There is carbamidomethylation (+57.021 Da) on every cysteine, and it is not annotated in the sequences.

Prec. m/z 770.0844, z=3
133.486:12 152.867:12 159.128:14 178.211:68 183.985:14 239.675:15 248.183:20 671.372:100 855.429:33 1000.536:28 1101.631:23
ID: NEQLEQLLIQVDTLPALQDK
Assignment confidence: 60%
Close rivals: none of these, probability 40%
Annotation:
y6	671.37
y9	1000.54
b7	855.43

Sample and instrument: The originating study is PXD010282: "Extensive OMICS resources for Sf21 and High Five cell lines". Species listed for the study: Spodoptera frugiperda and Trichoplusia ni. Experimental condition: strain: High Five; material: cells; extract: tryptic peptides, high pH reversed-phase prefractionated; method: MaxQuant Andromeda peak list, HCD FTMS. Proteins were cut into peptides with trypsin. The software merged each recognised isotope cluster into one peak at charge 1.